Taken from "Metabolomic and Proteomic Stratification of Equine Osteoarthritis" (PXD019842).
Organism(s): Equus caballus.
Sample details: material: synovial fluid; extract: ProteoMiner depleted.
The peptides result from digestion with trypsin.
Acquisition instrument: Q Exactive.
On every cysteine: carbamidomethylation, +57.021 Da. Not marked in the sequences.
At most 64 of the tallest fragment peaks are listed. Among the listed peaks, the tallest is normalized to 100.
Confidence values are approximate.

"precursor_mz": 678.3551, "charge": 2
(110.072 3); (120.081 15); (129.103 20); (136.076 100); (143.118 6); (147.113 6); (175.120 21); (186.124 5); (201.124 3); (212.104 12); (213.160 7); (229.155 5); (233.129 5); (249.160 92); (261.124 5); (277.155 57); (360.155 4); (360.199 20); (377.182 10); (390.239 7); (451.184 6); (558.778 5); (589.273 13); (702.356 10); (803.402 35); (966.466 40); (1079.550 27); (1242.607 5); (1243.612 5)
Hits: {"IYLYTLNDNAR": "99%"}
PTMs: none
Theoretical neutral mass: 1354.6881 Da
Intensity explained: 78%
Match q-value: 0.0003
Protein: Fibronectin (FN1, Q28377)
Residues: 1972-1982
Observed mass: 1354.696 Da
Order not fixed by the main ion series: N7-D8, N9-A10
Ion assignments: 175.12 = y1, 360.20 = y3, 589.27 = y5, 702.36 = y6, 803.40 = y7, 966.47 = y8, 1079.55 = y9, 1242.61 = y10, 277.16 = b2, 390.24 = b3, 249.16 = a2, 136.08 = Imm-Y, 1243.61 = y10 isotope